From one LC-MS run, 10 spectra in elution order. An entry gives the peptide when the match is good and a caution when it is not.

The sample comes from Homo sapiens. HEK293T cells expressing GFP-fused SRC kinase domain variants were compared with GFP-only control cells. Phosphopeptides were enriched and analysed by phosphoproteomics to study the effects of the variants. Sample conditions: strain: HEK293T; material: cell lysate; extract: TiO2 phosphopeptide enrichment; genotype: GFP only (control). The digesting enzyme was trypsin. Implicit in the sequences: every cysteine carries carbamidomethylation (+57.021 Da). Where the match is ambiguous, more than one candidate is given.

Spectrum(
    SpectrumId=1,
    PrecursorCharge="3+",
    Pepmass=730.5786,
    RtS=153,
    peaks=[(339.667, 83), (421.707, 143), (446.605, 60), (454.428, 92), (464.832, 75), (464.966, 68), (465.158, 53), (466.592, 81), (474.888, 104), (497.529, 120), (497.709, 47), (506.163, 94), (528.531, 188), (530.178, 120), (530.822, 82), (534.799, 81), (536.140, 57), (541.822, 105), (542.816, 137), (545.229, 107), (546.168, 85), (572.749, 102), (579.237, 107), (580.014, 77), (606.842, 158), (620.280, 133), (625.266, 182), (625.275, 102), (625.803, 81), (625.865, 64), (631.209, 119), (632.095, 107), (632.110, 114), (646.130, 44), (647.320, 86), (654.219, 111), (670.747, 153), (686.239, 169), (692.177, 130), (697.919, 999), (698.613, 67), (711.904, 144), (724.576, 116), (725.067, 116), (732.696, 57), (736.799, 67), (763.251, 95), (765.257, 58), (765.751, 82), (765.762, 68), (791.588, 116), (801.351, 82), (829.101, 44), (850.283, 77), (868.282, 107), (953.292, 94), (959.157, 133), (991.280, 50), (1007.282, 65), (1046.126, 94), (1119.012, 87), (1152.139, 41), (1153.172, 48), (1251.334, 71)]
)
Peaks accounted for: no ion series assigned
Suggested sequence: unidentified

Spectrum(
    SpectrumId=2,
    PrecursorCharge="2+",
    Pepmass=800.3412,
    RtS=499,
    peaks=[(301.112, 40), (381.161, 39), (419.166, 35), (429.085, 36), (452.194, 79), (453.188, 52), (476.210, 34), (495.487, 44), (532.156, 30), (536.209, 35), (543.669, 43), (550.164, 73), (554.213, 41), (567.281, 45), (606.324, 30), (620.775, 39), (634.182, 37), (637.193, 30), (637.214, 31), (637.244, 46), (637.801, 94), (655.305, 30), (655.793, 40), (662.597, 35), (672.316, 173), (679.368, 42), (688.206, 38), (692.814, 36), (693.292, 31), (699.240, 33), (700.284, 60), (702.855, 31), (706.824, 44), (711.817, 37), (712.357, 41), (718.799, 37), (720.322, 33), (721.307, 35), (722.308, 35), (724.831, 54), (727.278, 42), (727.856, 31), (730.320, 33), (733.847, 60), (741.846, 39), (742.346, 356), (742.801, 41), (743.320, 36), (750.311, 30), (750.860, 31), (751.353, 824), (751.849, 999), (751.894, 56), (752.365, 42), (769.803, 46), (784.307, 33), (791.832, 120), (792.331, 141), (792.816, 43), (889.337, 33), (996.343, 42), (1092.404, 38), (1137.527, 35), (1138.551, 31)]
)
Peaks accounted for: no ion series assigned
Suggested sequence: no confident match

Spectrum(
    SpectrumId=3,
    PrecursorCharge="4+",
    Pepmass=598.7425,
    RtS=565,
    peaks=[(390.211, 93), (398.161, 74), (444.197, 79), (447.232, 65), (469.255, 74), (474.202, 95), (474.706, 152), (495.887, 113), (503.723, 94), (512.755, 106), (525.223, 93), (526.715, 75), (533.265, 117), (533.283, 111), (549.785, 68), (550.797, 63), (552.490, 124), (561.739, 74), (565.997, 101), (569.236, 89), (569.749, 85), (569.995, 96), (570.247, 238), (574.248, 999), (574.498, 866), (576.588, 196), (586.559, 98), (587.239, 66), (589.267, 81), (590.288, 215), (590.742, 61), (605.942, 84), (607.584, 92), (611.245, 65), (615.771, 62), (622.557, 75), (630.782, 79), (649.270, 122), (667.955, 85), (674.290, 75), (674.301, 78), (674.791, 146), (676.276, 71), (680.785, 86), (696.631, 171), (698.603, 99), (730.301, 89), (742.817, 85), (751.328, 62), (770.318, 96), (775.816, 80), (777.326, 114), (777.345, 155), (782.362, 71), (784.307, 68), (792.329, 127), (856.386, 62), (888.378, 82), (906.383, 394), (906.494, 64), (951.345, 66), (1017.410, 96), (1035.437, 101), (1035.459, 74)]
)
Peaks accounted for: y5 at 533.265; y6 at 590.288; y8 at 856.386; y13++ at 674.290; y14++ at 742.817; y17+++ at 576.588; y21+++ at 696.631; y15-H2O++ at 777.326; y21-H2O++ at 1035.437; b10-H3PO4++ at 474.202; b14-H3PO4++ at 676.276; b16-H3PO4++ at 784.307; prec-H3PO4++++ at 574.248; prec-H3PO4++++ isotope at 574.498
Suggested sequence: S(+79.97)HSDASVGSHSSTESEHGSSSPR (prob. 40%); else SHSDAS(+79.97)VGSHSSTESEHGSSSPR (prob. 15%); else SHSDASVGS(+79.97)HSSTESEHGSSSPR (prob. 15%); else SHS(+79.97)DASVGSHSSTESEHGSSSPR (prob. 15%)
The fragments leave the site open.

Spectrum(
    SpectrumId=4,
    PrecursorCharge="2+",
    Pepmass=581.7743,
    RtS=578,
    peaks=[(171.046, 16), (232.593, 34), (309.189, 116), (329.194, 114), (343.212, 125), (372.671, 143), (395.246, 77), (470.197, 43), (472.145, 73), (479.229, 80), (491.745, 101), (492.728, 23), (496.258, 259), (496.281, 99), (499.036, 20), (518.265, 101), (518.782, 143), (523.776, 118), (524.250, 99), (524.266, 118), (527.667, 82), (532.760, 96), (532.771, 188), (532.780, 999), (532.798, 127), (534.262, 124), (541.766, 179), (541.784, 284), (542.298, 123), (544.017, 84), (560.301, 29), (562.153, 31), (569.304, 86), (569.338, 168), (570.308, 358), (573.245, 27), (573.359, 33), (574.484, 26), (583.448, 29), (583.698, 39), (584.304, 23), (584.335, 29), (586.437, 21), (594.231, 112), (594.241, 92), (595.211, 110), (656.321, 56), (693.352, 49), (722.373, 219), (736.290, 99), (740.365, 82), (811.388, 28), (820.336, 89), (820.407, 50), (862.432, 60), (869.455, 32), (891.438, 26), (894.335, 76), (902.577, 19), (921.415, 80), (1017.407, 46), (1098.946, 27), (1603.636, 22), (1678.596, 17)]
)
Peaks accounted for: y3 at 343.212; y5 at 569.304; b6 at 594.241; b8 at 820.336; b6-H3PO4 at 496.258; prec-H3PO4++ at 532.780
Suggested sequence: RGAAAS(+79.97)PEPAR (prob. 90%)
Chemical formula: C44H76N17O18P
Calculated mass: 1161.5292 Da
Precursor error: +4.2 ppm
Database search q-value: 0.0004

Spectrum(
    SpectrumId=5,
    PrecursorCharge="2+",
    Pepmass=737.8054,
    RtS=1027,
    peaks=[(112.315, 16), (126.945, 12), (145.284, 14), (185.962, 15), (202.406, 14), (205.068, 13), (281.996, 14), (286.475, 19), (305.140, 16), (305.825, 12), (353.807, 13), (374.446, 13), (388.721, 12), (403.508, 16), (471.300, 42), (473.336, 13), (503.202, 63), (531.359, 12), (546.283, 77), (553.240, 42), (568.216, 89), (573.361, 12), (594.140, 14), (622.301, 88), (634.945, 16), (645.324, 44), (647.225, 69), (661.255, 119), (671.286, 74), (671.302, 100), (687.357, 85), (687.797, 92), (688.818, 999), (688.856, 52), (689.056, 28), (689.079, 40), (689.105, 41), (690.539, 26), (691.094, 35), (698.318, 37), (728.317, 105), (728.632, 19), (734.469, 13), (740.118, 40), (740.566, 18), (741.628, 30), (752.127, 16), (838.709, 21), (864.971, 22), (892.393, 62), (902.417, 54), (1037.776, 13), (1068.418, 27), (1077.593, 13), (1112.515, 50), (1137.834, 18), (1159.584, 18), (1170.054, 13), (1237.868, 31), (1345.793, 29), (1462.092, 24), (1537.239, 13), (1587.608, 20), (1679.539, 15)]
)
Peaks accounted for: y4 at 546.283; b4 at 503.202; prec-H3PO4++ at 688.818
Suggested sequence: GRCETSAS(+79.97)ELER (prob. 30%); else GRCETS(+79.97)ASELER (prob. 20%); else GRCET(+79.97)SASELER (prob. 10%); else anything else (prob. 40%)
The fragments leave the site open.

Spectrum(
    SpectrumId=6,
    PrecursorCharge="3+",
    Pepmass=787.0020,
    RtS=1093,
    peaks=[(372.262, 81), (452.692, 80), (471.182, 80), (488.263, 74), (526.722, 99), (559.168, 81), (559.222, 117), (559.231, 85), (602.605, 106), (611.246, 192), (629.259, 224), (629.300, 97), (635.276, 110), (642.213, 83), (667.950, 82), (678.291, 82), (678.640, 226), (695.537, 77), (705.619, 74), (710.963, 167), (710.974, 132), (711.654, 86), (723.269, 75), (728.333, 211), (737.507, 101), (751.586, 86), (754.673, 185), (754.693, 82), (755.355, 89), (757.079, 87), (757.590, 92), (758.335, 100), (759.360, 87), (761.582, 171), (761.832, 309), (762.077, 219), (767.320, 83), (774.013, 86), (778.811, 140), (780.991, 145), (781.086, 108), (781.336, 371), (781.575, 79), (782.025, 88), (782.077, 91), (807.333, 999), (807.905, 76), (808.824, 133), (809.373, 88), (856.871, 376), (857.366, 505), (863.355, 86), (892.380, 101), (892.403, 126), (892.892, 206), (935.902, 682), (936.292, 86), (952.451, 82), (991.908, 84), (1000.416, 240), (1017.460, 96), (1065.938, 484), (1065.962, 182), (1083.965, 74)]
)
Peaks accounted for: y12++ at 678.291; y14++ at 778.811; y15++ at 807.333; y16++ at 856.871; y17++ at 892.380; y18++ at 935.902; y19++ at 1000.416; y20++ at 1065.938; y20+++ at 710.963; y12-H3PO4++ at 629.300; y15-H3PO4++ at 758.335; y19-NH3++ at 991.908; b4-H2O at 471.182; b6-H2O at 629.259; b7-H2O at 728.333; prec-H2O+++ at 780.991; prec-NH3+++ at 781.336; y16++ isotope at 857.366
Suggested sequence: EVMESAVGNSSGSGQNEES(+79.97)PRK (prob. 75%); else EVMESAVGNSSGS(+79.97)GQNEESPRK (prob. 10%); else EVMESAVGNSS(+79.97)GSGQNEESPRK (prob. 5%)
The fragments leave the site open.

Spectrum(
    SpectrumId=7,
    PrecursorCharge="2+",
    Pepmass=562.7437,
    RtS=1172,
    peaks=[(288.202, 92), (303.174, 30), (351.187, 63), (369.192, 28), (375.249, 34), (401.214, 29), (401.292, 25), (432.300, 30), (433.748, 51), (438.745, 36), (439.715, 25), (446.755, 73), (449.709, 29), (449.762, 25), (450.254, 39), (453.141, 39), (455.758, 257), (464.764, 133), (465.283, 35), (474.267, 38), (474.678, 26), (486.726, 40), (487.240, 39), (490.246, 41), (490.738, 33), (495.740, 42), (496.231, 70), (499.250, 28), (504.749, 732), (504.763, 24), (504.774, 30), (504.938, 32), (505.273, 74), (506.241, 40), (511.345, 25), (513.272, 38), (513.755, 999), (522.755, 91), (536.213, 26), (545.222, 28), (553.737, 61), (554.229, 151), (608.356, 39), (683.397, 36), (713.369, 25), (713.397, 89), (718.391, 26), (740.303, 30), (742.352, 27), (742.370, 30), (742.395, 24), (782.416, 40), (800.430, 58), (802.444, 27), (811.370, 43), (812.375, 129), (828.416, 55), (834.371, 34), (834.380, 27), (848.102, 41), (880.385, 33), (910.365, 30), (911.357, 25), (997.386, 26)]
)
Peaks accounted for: y2 at 288.202; y3 at 401.292; y6 at 742.352; y7-H3PO4 at 811.370; y8-H3PO4++ at 449.709; b4-NH3 at 453.141; prec-H3PO4++ at 513.755; prec-H2O++ at 553.737; prec-NH3++ at 554.229
Suggested sequence: KSS(+79.97)SSS(+79.97)LLR (prob. 30%); else KSS(+79.97)S(+79.97)SSLLR (prob. 20%); else KSS(+79.97)SS(+79.97)SLLR (prob. 20%); else KS(+79.97)SSSS(+79.97)LLR (prob. 10%); else anything else (prob. 20%)
The fragments leave the site open.

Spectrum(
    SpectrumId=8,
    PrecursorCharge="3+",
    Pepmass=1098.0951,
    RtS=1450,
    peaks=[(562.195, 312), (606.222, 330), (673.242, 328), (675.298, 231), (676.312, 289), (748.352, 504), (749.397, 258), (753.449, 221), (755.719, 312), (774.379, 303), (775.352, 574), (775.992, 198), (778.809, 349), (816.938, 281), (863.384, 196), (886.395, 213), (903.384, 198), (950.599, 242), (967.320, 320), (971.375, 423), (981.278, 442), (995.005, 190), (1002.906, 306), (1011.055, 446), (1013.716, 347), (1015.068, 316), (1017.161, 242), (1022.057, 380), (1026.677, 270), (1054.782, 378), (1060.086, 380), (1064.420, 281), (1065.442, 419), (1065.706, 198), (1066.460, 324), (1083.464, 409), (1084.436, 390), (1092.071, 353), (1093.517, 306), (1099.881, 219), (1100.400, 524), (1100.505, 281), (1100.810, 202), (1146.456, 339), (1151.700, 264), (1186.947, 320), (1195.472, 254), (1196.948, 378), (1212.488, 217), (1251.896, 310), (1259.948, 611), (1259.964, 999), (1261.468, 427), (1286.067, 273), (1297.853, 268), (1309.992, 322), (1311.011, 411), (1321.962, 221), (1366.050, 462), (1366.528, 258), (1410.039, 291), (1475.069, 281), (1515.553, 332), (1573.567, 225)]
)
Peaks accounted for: y6 at 748.352; y7 at 863.384; y11++ at 673.242; y21++ at 1259.964; y23++ at 1366.050; b5 at 562.195; b8 at 903.384; b27++ at 1573.567; y20-H3PO4++ at 1146.456; y20-NH3++ at 1186.947; b25-H3PO4++ at 1410.039; prec-H3PO4+++ at 1065.442; prec-H2O+++ at 1092.071
Suggested sequence: TEDESLVENNDNIDETEGS(+79.97)EEDDKENDK (prob. 80%); else TEDESLVENNDNIDET(+79.97)EGSEEDDKENDK (prob. 10%)
The fragments leave the site open.

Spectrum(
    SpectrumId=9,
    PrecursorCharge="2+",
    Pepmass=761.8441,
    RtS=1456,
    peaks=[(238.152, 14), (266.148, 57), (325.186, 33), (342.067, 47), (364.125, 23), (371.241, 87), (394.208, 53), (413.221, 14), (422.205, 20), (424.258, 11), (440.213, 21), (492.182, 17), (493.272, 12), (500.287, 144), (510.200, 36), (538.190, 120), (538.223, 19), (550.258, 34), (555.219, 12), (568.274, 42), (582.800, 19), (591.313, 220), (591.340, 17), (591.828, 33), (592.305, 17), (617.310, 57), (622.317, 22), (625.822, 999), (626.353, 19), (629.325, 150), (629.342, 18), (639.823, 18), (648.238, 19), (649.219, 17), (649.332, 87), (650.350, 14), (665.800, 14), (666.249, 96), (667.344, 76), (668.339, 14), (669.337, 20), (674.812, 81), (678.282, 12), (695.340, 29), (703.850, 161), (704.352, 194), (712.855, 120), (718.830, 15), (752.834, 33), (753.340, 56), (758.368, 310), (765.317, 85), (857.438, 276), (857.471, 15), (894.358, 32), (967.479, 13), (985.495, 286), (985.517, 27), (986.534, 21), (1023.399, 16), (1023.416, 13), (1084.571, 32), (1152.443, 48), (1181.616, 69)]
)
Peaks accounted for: y3 at 371.241; y4 at 500.287; y5 at 629.325; y6 at 758.368; y7 at 857.438; y8 at 985.495; y9 at 1084.571; y10 at 1181.616; y10++ at 591.313; y11++ at 674.812; b3 at 342.067; b5 at 538.190; b6 at 666.249; b7 at 765.317; b8 at 894.358; b9 at 1023.399; b10 at 1152.443; y8-H2O at 967.479; y10-NH3++ at 582.800; y11-H3PO4++ at 625.822; y11-H2O++ at 665.800; y12-H3PO4++ at 669.337; b5-H3PO4 at 440.213; b6-H3PO4 at 568.274; b6-H2O at 648.238; b6-NH3 at 649.219; b7-H3PO4 at 667.344; prec-H3PO4++ at 712.855; prec-H2O++ at 752.834; prec-NH3++ at 753.340; internal PVQ at 325.186; internal S(+79.97)PV at 364.125; internal PVQV at 424.258; internal S(+79.97)PVQ at 492.182
Suggested sequence: SSS(+79.97)PVQVEEEPVR (prob. 99%)
Chemical formula: C60H100N17O27P
Calculated mass: 1521.6712 Da
Precursor error: +1.6 ppm

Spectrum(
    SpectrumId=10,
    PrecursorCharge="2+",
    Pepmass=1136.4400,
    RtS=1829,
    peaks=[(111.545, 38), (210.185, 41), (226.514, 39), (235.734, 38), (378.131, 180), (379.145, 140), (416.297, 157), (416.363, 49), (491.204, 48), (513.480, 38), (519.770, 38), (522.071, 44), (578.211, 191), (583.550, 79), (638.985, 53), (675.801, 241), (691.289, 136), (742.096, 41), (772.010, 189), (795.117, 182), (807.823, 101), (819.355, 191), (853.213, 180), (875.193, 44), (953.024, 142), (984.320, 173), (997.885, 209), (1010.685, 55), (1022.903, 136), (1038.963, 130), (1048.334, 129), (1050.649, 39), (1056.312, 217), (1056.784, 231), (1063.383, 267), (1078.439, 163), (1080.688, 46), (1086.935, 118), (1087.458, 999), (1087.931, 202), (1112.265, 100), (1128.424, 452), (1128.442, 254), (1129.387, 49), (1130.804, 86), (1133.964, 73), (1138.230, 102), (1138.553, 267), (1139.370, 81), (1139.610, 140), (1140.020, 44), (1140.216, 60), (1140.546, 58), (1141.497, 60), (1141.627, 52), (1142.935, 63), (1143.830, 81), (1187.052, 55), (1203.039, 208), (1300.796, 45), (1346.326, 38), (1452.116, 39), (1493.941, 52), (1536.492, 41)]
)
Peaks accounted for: y3 at 416.297; b3 at 378.131; b4 at 491.204; b6 at 691.289; b7 at 819.355; b17++ at 1063.383; prec-H3PO4++ at 1087.458
Suggested sequence: DFDIAEQNESS(+79.97)DEES(+79.97)LRK (prob. 50%); else DFDIAEQNES(+79.97)SDEES(+79.97)LRK (prob. 30%); else DFDIAEQNES(+79.97)S(+79.97)DEESLRK (prob. 10%)
The fragments leave the site open.